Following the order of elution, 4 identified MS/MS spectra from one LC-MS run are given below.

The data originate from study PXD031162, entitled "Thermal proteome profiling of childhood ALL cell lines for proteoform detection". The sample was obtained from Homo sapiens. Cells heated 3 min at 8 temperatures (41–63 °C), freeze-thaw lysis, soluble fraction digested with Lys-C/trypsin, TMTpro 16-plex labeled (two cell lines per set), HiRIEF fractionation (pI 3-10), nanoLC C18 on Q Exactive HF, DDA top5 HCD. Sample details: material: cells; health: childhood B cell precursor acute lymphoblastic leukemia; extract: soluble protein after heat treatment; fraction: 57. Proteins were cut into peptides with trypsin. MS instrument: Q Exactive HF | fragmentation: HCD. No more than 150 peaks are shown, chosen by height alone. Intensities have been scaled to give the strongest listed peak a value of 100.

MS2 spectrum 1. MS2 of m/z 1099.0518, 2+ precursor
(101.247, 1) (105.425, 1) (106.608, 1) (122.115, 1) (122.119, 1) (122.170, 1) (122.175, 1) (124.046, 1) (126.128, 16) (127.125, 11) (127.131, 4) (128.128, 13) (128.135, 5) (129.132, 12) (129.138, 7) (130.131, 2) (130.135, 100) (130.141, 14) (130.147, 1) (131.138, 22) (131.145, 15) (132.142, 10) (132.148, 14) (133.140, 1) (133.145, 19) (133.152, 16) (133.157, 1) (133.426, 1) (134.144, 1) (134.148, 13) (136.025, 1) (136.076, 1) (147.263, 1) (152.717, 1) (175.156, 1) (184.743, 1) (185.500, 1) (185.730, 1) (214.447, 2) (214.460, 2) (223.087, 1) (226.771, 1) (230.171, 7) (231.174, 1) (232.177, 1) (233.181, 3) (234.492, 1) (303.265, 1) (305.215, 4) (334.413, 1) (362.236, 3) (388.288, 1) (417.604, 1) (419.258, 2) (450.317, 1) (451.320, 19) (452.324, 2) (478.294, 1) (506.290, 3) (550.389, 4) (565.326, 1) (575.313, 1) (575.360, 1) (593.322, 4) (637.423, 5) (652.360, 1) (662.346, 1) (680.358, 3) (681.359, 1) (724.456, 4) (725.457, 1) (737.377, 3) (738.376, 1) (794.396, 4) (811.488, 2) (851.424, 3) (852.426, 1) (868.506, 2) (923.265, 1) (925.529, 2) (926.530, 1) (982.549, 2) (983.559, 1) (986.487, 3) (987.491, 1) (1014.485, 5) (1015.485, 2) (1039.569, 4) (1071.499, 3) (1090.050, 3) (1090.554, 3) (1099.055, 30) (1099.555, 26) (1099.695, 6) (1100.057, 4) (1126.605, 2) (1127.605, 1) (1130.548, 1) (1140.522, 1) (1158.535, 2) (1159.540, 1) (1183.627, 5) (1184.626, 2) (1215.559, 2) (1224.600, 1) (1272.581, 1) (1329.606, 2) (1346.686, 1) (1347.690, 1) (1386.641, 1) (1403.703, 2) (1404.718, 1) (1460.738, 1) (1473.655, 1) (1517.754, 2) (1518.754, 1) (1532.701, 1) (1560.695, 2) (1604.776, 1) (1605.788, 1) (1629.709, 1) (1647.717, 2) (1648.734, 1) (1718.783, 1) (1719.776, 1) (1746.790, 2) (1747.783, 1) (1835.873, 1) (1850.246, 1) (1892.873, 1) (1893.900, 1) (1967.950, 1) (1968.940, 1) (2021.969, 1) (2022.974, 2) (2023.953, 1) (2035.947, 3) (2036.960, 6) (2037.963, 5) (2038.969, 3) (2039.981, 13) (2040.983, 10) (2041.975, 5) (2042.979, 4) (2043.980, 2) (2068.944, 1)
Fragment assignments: y1 (451.32); y2 (550.39); y3 (637.42); y4 (724.46); y5 (811.49); y6 (868.51); y7 (925.53); y8 (982.55); y9 (1039.57); y10 (1126.61); y11 (1183.63); y12 (1346.69); y13 (1403.70); y14 (1460.74); y15 (1517.75); y16 (1604.78); y19 (1835.87); b1 (362.24); b2 (419.26); b3 (506.29); b4 (593.32); b5 (680.36); b6 (737.38); b7 (794.40); b8 (851.42); b9 (1014.49); b10 (1071.50); b11 (1158.54); b12 (1215.56); b13 (1272.58); b14 (1329.61); b16 (1473.66); b17 (1560.70); b18 (1647.72); b19 (1746.79); b4-H2O (575.31); b5-H2O (662.35); b11-H2O (1140.52); b18-H2O (1629.71); a3 (478.29); a4 (565.33); a5 (652.36); a9 (986.49); a11 (1130.55); a17 (1532.70); a19 (1718.78); parent-H2O++ (1090.05); parent++ (1099.06); imm Y (136.08); cleaved tag (305.22); reporter ion (126.13); reporter ion (127.13); reporter ion (127.13); reporter ion (128.13); reporter ion (128.14); reporter ion (129.13); reporter ion (129.14); reporter ion (130.13); reporter ion (130.14); reporter ion (130.14); reporter ion (130.15); reporter ion (131.14); reporter ion (131.15); reporter ion (132.14); reporter ion (132.15); reporter ion (133.14); reporter ion (133.15); reporter ion (133.15); reporter ion (133.16); reporter ion (134.14); reporter ion (134.15); y1 M+1 (452.32); b5 M+1 (681.36); y4 M+1 (725.46); b6 M+1 (738.38); b8 M+1 (852.43); y7 M+1 (926.53); y8 M+1 (983.56); a9 M+1 (987.49); b9 M+1 (1015.49); parent-H2O++ M+1 (1090.55); parent++ M+1 (1099.56); parent++ M+2 (1100.06); y10 M+1 (1127.61); b11 M+1 (1159.54); y11 M+1 (1184.63); y12 M+1 (1347.69); y13 M+1 (1404.72); y15 M+1 (1518.75); y16 M+1 (1605.79); b18 M+1 (1648.73); a19 M+1 (1719.78); b19 M+1 (1747.78)
Best hit: [TMTpro]-GGSSSGGGYGSGGGGSSSVK[TMTpro]
Conf.: 0.99
Calculated monoisotopic mass: 2196.0904 Da; Error: -0.6 ppm; Bond coverage: 19 of 19; Source protein: Keratin, type II cytoskeletal 2 epidermal (KRT2, P35908); Position in protein: 604-623; Precursor neutral mass: 2196.089 Da

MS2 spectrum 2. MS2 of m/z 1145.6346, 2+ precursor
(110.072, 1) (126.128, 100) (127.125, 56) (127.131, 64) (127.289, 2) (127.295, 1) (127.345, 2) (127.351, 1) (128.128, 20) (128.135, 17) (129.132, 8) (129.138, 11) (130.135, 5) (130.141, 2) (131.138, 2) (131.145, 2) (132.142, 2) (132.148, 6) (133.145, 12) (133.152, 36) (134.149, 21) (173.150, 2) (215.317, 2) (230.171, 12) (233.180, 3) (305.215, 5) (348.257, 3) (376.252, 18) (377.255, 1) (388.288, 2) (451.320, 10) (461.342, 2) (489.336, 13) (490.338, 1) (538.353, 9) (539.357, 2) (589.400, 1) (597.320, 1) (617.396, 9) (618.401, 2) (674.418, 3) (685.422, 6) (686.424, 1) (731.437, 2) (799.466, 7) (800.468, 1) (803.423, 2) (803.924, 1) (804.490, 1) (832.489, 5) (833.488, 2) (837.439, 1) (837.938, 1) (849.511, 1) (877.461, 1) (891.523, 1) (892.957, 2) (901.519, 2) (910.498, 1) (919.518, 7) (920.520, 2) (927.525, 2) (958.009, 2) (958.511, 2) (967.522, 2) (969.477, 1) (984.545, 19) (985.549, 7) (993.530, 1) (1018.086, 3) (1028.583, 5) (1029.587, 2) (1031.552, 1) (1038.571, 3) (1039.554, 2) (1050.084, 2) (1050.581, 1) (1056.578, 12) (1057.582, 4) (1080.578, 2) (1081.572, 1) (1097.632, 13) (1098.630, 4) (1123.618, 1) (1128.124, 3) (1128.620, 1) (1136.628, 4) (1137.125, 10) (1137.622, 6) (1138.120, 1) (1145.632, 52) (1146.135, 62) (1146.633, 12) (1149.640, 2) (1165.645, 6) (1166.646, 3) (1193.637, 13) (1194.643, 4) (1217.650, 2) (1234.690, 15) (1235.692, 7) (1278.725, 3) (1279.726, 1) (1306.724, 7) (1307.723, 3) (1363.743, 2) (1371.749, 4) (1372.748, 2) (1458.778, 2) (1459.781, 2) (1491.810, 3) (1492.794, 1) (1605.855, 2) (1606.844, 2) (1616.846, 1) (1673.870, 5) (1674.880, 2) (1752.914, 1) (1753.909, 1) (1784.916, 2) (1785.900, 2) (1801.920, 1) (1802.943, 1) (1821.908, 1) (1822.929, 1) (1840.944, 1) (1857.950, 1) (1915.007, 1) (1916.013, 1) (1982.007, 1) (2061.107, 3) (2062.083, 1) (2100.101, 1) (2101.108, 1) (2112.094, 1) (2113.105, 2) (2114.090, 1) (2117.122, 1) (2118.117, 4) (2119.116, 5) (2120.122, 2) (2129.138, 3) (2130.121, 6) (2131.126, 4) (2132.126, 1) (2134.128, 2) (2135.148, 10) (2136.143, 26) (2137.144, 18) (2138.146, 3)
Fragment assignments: y1 (451.32); y2 (538.35); y3 (685.42); y4 (799.47); y5 (927.53); y6 (984.55); y7 (1097.63); y8 (1234.69); y9 (1371.75); y10 (1458.78); y12 (1616.85); y13 (1673.87); y13++ (837.44); y14 (1801.92); y15 (1915.01); y15++ (958.01); b1 (376.25); b2 (489.34); b3 (617.40); b4 (674.42); b5 (731.44); b6 (832.49); b7 (919.52); b8 (1056.58); b9 (1193.64); b9++ (597.32); b10 (1306.72); b11 (1363.74); b12 (1491.81); b13 (1605.86); b13++ (803.42); b14 (1752.91); y5-NH3 (910.50); y6-NH3 (967.52); y14-NH3 (1784.92); y14-NH3++ (892.96); b8-H2O (1038.57); b8-NH3 (1039.55); a1 (348.26); a2 (461.34); a3 (589.40); a6 (804.49); a7 (891.52); a8 (1028.58); a9 (1165.65); a10 (1278.73); parent-H2O++ (1136.63); parent-NH3++ (1137.13); parent++ (1145.63); imm H (110.07); cleaved tag (305.22); reporter ion (126.13); reporter ion (127.13); reporter ion (127.13); reporter ion (128.13); reporter ion (128.14); reporter ion (129.13); reporter ion (129.14); reporter ion (130.14); reporter ion (130.14); reporter ion (131.14); reporter ion (131.15); reporter ion (132.14); reporter ion (132.15); reporter ion (133.15); reporter ion (133.15); reporter ion (134.15); b1 M+1 (377.26); b2 M+1 (490.34); y2 M+1 (539.36); b3 M+1 (618.40); y3 M+1 (686.42); y4 M+1 (800.47); b13++ M+1 (803.92); b6 M+1 (833.49); y13++ M+1 (837.94); b7 M+1 (920.52); y15++ M+1 (958.51); y6 M+1 (985.55); a8 M+1 (1029.59); b8 M+1 (1057.58); y7 M+1 (1098.63); parent-NH3++ M+1 (1137.62); parent-NH3++ M+2 (1138.12); parent++ M+1 (1146.14); parent++ M+2 (1146.63); a9 M+1 (1166.65); b9 M+1 (1194.64); y8 M+1 (1235.69); a10 M+1 (1279.73); b10 M+1 (1307.72); y9 M+1 (1372.75); y10 M+1 (1459.78); y13 M+1 (1674.88); b14 M+1 (1753.91); y15 M+1 (1916.01)
Best hit: [TMTpro]-AIQGGTSHHLGQNFSK[TMTpro]
Conf.: 0.99
Calculated monoisotopic mass: 2289.2475 Da; Error: +3.1 ppm; Bond coverage: 15 of 15; Source protein: Bifunctional glutamate/proline--tRNA ligase (EPRS1, P07814); Position in protein: 1235-1250; Precursor neutral mass: 2289.255 Da

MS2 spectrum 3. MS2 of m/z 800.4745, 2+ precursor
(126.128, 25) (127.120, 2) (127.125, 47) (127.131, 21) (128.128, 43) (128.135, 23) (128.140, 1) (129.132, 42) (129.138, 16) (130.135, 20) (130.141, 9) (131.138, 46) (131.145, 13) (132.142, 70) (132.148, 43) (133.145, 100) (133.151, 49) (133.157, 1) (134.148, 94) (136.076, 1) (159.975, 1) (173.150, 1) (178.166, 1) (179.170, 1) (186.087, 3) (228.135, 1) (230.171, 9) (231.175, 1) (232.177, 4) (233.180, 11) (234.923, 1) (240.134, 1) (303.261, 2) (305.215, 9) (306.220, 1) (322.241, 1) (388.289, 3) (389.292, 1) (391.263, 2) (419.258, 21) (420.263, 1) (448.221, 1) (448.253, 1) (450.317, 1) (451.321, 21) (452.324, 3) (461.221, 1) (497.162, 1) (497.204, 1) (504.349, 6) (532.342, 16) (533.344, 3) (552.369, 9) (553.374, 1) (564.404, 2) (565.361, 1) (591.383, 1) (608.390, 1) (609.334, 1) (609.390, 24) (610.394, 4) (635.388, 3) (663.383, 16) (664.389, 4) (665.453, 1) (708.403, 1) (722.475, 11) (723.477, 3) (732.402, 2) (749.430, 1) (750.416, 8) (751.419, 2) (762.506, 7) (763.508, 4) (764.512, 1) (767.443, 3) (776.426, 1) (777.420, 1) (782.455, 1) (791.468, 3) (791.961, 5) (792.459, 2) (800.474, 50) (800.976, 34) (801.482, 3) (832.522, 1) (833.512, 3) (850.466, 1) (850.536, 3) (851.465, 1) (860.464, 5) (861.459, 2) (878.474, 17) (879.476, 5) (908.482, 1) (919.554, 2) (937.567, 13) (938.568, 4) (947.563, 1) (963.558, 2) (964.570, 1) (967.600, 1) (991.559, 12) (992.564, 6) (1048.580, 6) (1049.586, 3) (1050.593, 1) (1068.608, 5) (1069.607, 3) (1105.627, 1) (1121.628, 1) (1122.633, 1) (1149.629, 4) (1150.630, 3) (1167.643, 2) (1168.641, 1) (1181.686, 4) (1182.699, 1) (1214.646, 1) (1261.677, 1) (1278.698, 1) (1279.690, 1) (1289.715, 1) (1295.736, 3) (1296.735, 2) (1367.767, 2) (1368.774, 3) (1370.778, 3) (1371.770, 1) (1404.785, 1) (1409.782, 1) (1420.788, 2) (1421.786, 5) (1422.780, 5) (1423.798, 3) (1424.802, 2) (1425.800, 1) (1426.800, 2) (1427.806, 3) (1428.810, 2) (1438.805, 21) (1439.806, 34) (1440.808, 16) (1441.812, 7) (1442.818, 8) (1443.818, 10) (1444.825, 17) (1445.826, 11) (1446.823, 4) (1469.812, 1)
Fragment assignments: y1 (451.32); y2 (552.37); y3 (609.39); y4 (722.48); y5 (850.54); y6 (937.57); y7 (1068.61); y8 (1181.69); b1 (419.26); b2 (532.34); b3 (663.38); b4 (750.42); b5 (878.47); b6 (991.56); b7 (1048.58); b8 (1149.63); y3-H2O (591.38); y5-H2O (832.52); y5-NH3 (833.51); y6-H2O (919.55); b4-H2O (732.40); b5-H2O (860.46); a1 (391.26); a2 (504.35); a3 (635.39); a6 (963.56); a8 (1121.63); parent-H2O++ (791.47); parent-NH3++ (791.96); parent++ (800.47); cleaved tag (305.22); reporter ion (126.13); reporter ion (127.12); reporter ion (127.13); reporter ion (127.13); reporter ion (128.13); reporter ion (128.14); reporter ion (128.14); reporter ion (129.13); reporter ion (129.14); reporter ion (130.14); reporter ion (130.14); reporter ion (131.14); reporter ion (131.15); reporter ion (132.14); reporter ion (132.15); reporter ion (133.15); reporter ion (133.15); reporter ion (133.16); reporter ion (134.15); cleaved tag M+1 (306.22); b1 M+1 (420.26); y1 M+1 (452.32); b2 M+1 (533.34); y2 M+1 (553.37); y3 M+1 (610.39); b3 M+1 (664.39); y4 M+1 (723.48); b4 M+1 (751.42); parent-NH3++ M+1 (792.46); parent++ M+1 (800.98); parent++ M+2 (801.48); b5 M+1 (879.48); y6 M+1 (938.57); b6 M+1 (992.56); b7 M+1 (1049.59); b7 M+2 (1050.59); y7 M+1 (1069.61); a8 M+1 (1122.63); b8 M+1 (1150.63); y8 M+1 (1182.70)
Best hit: [TMTpro]-NLMSQLGTK[TMTpro]
Conf.: 0.99
Calculated monoisotopic mass: 1598.9311 Da; Error: +2.1 ppm; Bond coverage: 8 of 8; Source protein: Syntaxin-12 (STX12, Q86Y82); Position in protein: 45-53; Precursor neutral mass: 1598.934 Da

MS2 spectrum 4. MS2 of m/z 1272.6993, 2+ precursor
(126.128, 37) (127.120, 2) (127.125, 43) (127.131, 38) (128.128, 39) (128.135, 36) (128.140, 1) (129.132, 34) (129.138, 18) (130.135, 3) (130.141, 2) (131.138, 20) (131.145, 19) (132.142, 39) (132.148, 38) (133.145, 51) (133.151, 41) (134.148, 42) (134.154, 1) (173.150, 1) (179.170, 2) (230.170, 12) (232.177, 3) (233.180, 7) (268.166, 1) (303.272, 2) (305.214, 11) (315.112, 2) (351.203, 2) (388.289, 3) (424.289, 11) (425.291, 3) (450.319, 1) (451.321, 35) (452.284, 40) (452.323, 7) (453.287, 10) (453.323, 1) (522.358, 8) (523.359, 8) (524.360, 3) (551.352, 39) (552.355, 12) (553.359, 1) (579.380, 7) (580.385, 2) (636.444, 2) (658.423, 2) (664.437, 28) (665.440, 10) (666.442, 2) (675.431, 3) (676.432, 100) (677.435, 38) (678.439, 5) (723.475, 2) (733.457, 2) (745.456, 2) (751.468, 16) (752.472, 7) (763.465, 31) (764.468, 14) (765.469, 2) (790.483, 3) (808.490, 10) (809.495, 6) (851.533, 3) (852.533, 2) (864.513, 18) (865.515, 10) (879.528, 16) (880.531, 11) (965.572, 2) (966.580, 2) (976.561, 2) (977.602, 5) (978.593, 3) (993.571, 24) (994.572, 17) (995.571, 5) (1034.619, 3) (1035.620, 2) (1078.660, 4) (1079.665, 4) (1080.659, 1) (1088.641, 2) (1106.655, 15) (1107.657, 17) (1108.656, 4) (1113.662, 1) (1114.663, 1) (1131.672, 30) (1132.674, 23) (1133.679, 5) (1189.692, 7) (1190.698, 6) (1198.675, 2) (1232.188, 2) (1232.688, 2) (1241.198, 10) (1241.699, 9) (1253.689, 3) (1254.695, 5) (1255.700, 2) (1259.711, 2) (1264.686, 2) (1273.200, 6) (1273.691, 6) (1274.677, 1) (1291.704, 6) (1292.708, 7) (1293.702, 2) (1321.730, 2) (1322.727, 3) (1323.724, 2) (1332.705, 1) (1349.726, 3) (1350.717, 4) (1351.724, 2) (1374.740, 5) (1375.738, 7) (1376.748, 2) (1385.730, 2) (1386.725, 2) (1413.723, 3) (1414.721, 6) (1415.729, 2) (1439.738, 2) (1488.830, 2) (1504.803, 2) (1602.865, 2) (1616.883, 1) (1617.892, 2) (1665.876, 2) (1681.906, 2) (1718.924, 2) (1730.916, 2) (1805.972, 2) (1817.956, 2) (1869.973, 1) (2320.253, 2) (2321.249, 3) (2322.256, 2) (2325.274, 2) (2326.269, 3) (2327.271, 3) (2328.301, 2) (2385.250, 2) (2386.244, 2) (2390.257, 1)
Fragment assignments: y1 (451.32); y2 (522.36); y3 (579.38); y4 (676.43); y5 (763.47); y6 (864.51); y7 (977.60); y8 (1034.62); y9 (1131.67); y10 (1291.70); y13 (1665.88); b1 (452.28); b2 (551.35); b3 (664.44); b4 (751.47); b5 (808.49); b6 (879.53); b7 (993.57); b8 (1106.66); b9 (1253.69); b10 (1413.72); y4-H2O (658.42); y5-H2O (745.46); y9-H2O (1113.66); y10-NH3 (1274.68); y11-CH4SO (1374.74); b4-H2O (733.46); b5-H2O (790.48); b8-H2O (1088.64); b9-CH4SO (1189.69); b10-CH4SO (1349.73); b13-CH4SO (1616.88); a1 (424.29); a2 (523.36); a3 (636.44); a4 (723.48); a6 (851.53); a7 (965.57); a8 (1078.66); a10 (1385.73); int(PGL) (268.17); int(C[Carbamidomethyl]PG) (315.11); cleaved tag (305.21); reporter ion (126.13); reporter ion (127.12); reporter ion (127.13); reporter ion (127.13); reporter ion (128.13); reporter ion (128.14); reporter ion (128.14); reporter ion (129.13); reporter ion (129.14); reporter ion (130.14); reporter ion (130.14); reporter ion (131.14); reporter ion (131.15); reporter ion (132.14); reporter ion (132.15); reporter ion (133.15); reporter ion (133.15); reporter ion (134.15); reporter ion (134.15); a1 M+1 (425.29); y1 M+1 (452.32); b1 M+1 (453.29); y1 M+2 (453.32); a2 M+1 (524.36); b2 M+1 (552.36); b2 M+2 (553.36); y3 M+1 (580.39); b3 M+1 (665.44); b3 M+2 (666.44); y4 M+1 (677.44); y4 M+2 (678.44); b4 M+1 (752.47); y5 M+1 (764.47); y5 M+2 (765.47); b5 M+1 (809.50); a6 M+1 (852.53); y6 M+1 (865.52); b6 M+1 (880.53); a7 M+1 (966.58); b7 M+1 (994.57); b7 M+2 (995.57); y8 M+1 (1035.62); a8 M+1 (1079.67); a8 M+2 (1080.66); b8 M+1 (1107.66); b8 M+2 (1108.66); y9-H2O M+1 (1114.66); y9 M+1 (1132.67); y9 M+2 (1133.68); b9-CH4SO M+1 (1190.70); b9 M+1 (1254.70); b9 M+2 (1255.70); y10 M+1 (1292.71); y10 M+2 (1293.70); y11-CH4SO M+1 (1375.74); y11-CH4SO M+2 (1376.75); a10 M+1 (1386.73); b13-CH4SO M+1 (1617.89)
Best hit: [TMTpro]-FVLSGANIM[Oxidation]C[Carbamidomethyl]PGLTSPGAK[TMTpro]
Conf.: 0.99
Calculated monoisotopic mass: 2543.3737 Da; Error: +4.1 ppm; Bond coverage: 18 of 18; Precursor neutral mass: 2543.384 Da